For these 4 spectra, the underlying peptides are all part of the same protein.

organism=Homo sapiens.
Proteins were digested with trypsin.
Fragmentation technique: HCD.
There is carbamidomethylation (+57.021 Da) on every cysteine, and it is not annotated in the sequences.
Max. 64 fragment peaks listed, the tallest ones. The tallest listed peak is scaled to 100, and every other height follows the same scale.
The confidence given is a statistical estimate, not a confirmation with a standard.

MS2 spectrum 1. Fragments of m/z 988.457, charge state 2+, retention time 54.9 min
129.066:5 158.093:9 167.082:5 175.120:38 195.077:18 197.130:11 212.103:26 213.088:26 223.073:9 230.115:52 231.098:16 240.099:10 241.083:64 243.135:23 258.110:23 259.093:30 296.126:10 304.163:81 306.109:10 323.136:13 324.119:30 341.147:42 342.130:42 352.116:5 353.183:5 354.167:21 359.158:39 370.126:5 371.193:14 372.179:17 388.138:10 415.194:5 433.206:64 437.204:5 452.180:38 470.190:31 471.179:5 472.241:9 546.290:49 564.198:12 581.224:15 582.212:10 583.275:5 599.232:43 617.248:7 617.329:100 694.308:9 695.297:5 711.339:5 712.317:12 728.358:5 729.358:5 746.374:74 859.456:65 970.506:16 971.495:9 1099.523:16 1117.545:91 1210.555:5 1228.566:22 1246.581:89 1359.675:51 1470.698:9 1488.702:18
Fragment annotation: 175.120 -> y1 +R | 304.163 -> y2 +E | 433.206 -> y3 +E | 546.290 -> y4 +L | 617.329 -> y5 +A | 746.374 -> y6 +E | 859.456 -> y7 +L | 1117.545 -> y9 +EE | 1246.581 -> y10 +E | 1359.675 -> y11 +L | 1488.702 -> y12 +Q[Deamidated] | 259.093 -> b2 +EE | 617.248 -> b5 +TQQ[Deamidated] | 158.093 -> y1-17 | 415.194 -> y3-18 | 728.358 -> y6-18 | 1099.523 -> y9-18 | 1228.566 -> y10-18 | 1470.698 -> y12-18 | 241.083 -> b2-18 | 342.130 -> b3-18 | 470.190 -> b4-18 | 471.179 -> b4-17 | 599.232 -> b5-18 | 712.317 -> b6-18 | 231.098 -> a2 | 212.103 -> internal-TQ-18 | 230.115 -> internal-TQ | 243.135 -> internal-Q[Deamidated]L | 258.110 -> internal-QQ[Deamidated] | 341.147 -> internal-ETQ-18 | 354.167 -> internal-Q[Deamidated]LE-18 | 359.158 -> internal-ETQ | 370.126 -> internal-EEE-18 | 371.193 -> internal-QQ[Deamidated]L | 372.179 -> internal-Q[Deamidated]LE | 388.138 -> internal-EEE | 472.241 -> internal-TQQ[Deamidated]L
Potential peptides:
- EETQQ[Deamidated]LEEELEALEER	confident

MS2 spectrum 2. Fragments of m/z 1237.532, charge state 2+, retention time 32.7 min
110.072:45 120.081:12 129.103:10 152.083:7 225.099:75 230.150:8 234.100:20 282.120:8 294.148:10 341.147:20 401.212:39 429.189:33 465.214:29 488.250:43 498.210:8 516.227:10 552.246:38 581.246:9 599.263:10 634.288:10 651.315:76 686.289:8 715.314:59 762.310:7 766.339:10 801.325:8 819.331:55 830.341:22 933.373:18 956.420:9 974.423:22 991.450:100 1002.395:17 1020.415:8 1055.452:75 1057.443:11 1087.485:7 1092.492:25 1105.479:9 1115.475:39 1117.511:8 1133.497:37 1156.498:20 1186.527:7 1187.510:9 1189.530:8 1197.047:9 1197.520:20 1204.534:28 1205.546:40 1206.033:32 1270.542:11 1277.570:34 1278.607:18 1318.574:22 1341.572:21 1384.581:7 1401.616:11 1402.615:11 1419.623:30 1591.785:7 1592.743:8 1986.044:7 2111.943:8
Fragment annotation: 294.148 -> y2 +M[Oxidation]K | 465.214 -> y4 +GN | 552.246 -> y5 +S | 715.314 -> y6 +Y | 830.341 -> y7 +D | 1055.452 -> y9 +PQ | 1156.498 -> y10 +T | 1270.542 -> y11 +N | 1341.572 -> y12 +A | 225.099 -> b2 +HS | 282.120 -> b3 +G | 429.189 -> b4 +F | 516.227 -> b5 +S | 819.331 -> b8 +TSD | 933.373 -> b9 +N | 1020.415 -> b10 +S | 1133.497 -> b11 +I | 1204.534 -> b12 +A | 1318.574 -> b13 +N | 1419.623 -> b14 +T | 129.103 -> y1-18 | 230.150 -> y2-64 | 488.250 -> y5-64 | 651.315 -> y6-64 | 766.339 -> y7-64 | 991.450 -> y9-64 | 498.210 -> b5-18 | 599.263 -> b6-18 | 686.289 -> b7-18 | 801.325 -> b8-18 | 1002.395 -> b10-18 | 1115.475 -> b11-18 | 1186.527 -> b12-18 | 1187.510 -> b12-17 | 1401.616 -> b14-18 | 341.147 -> internal-PQD | 110.072 -> immonium H | 120.081 -> immonium F | 1205.546 -> b12 13C | 1402.615 -> b14-18 13C
Potential peptides:
- HSGFSTSDNSIANTPQDYSGNM[Oxidation]K	confident

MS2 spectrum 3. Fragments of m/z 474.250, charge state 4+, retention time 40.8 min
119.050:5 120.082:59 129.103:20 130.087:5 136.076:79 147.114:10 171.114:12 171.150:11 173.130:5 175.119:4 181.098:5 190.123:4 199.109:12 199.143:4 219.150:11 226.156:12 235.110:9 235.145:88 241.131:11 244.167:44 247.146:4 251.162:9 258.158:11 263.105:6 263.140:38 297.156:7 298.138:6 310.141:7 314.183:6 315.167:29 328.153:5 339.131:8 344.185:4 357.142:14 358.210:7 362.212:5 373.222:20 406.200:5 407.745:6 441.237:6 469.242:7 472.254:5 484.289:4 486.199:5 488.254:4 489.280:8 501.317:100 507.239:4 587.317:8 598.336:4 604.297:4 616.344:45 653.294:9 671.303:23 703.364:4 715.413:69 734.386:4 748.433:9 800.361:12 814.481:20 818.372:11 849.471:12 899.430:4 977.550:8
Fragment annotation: 147.114 -> y1 +K | 244.167 -> y2 +P | 501.317 -> y4 +TR | 251.162 -> y4^2 | 616.344 -> y5 +D | 715.413 -> y6 +V | 358.210 -> y6^2 | 814.481 -> y7 +V | 407.745 -> y7^2 | 977.550 -> y8 +Y | 489.280 -> y8^2 | 315.167 -> b3 +KAN[Deamidated] | 469.242 -> b5 +PG | 671.303 -> b7 +SD | 818.372 -> b8 +F | 129.103 -> y1-18 | 130.087 -> y1-17 | 226.156 -> y2-18 | 484.289 -> y4-17 | 598.336 -> y5-18 | 297.156 -> b3-18 | 298.138 -> b3-17 | 653.294 -> b7-18 | 800.361 -> b8-18 | 899.430 -> b9-18 | 219.150 -> internal-FV-28 | 235.110 -> internal-DF-28 | 235.145 -> internal-VY-28 | 247.146 -> internal-FV | 258.158 -> internal-TR | 263.105 -> internal-DF | 263.140 -> internal-VY | 357.142 -> internal-N[Deamidated]PGS | 362.212 -> internal-VYV | 472.254 -> internal-VDTR | 120.082 -> immonium F | 136.076 -> immonium Y
Potential peptides:
- KAN[Deamidated]PGSDFVYVVDTRPK	confident

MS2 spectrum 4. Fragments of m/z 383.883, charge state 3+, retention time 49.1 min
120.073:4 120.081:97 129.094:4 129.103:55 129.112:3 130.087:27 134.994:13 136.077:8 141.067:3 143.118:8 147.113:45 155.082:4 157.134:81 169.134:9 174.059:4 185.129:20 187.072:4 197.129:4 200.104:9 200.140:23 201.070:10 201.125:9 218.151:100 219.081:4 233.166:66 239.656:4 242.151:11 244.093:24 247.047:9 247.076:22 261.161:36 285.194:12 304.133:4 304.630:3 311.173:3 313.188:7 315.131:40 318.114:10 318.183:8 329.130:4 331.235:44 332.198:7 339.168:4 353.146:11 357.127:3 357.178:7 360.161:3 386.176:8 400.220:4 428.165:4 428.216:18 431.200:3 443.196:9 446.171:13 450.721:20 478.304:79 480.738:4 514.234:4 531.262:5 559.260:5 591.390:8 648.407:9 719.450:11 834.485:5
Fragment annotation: 147.113 -> y1 +K | 218.151 -> y2 +A | 331.235 -> y3 +I | 478.304 -> y4 +F | 239.656 -> y4^2 | 591.390 -> y5 +I | 648.407 -> y6 +G | 719.450 -> y7 +A | 834.485 -> y8 +D | 185.129 -> b2 +AI | 431.200 -> b4 +MD | 559.260 -> b6 +AG | 129.103 -> y1-18 | 130.087 -> y1-17 | 200.140 -> y2-18 | 201.125 -> y2-17 | 157.134 -> a2 | 531.262 -> a6 | 187.072 -> internal-DA | 219.081 -> internal-MD-28 | 233.166 -> internal-IF-28 | 242.151 -> internal-AGI | 244.093 -> internal-DAG | 247.076 -> internal-MD | 261.161 -> internal-IF | 318.114 -> internal-MDA | 318.183 -> internal-GIF | 332.198 -> internal-FIA | 357.178 -> internal-DAGI | 360.161 -> internal-IMD | 120.081 -> immonium F
Potential peptides:
- AIMDAGIFIAK	confident

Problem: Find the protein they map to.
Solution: Phosphatidylinositol-3-phosphate phosphatase MTMR7 (MTMR7, Q9Y216).

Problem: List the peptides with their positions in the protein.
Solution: KANPGSDFVYVVDTRPK (228-244), AIMDAGIFIAK (315-325), EETQQLEEELEALEER (526-541), HSGFSTSDNSIANTPQDYSGNMK (565-587).

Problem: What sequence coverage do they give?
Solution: In residues: 67 of 660, or 10%.